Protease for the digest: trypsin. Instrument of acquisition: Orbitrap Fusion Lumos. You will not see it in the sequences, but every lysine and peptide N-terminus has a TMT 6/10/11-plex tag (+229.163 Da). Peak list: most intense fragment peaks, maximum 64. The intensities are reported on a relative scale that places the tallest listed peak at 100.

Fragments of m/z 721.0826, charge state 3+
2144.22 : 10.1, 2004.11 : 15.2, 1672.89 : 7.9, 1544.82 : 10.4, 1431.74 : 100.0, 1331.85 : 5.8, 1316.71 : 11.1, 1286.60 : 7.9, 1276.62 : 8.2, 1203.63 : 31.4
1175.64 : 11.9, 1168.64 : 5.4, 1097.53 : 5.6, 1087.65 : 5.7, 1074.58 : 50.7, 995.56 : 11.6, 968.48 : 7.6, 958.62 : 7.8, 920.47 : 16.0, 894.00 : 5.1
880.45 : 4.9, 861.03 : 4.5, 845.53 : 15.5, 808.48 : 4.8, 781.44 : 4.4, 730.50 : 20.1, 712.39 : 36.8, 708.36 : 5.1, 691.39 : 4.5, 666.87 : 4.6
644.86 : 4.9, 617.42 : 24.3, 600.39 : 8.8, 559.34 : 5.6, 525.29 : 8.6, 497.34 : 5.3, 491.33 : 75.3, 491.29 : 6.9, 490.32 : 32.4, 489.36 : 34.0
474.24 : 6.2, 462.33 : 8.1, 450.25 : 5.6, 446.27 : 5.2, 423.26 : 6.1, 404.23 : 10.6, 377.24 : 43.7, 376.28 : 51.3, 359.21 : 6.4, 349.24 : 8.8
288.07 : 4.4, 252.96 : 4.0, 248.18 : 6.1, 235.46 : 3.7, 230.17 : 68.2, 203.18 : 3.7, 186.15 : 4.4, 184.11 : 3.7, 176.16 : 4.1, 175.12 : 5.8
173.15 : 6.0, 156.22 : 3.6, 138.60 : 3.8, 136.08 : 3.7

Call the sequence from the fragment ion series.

The precursor ion (m/z 721.0826, charge 3+) has a neutral mass of 2160.226 Da.

y series, read from the C-terminus, beginning at water plus a proton (19.018):
y1 376.28: +357.26 = K(+229.16)
y2 489.36: +113.08 = L/I
y3 617.42: +128.06 = Q
y4 730.50: +113.08 = L/I
y6 958.62: +228.12 = maybe D + L/I, or E + V; order not shown
y7 1087.65: +129.03 = E
Beyond the last y ion, up to the whole peptide (MH+): 1073.58 = an unresolved gap

Stepping through the b ions from the N-terminus, beginning from a proton (1.007):
b1 359.21: +358.20 = E with the terminal +229.16
b(n) 1074.58: +715.37 = an unresolved gap
b(n) 1203.63: +129.05 = E
b(n) 1316.71: +113.08 = L/I
b(n) 1431.74: +115.03 = D
b(n) 1544.82: +113.08 = L/I
b(n) 1672.89: +128.07 = Q
What remains between the final b ion and the whole peptide (MH+, less water)? 470.33 = maybe K(+229.16) + L/I; order not shown

From these steps alone: E[715.37 Da]ELDLQLK. Leu and Ile weigh the same, so both are written L.

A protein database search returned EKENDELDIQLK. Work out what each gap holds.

K[TMT6plex]END weighs 715.370, for the gap of 715.37.
Peptide mass: 2160.225 Da (calculated).

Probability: 0.99
Peak labels: {"230.17": "cleaved tag", "359.21": "b1", "376.28": "y1", "423.26": "b3 2+", "489.36": "y2", "600.39": "y3-NH3", "617.42": "y3", "730.50": "y4", "958.62": "y6", "1074.58": "b5", "1087.65": "y7", "1175.64": "a6", "1203.63": "b6", "1316.71": "b7", "1431.74": "b8", "1544.82": "b9", "1672.89": "b10"}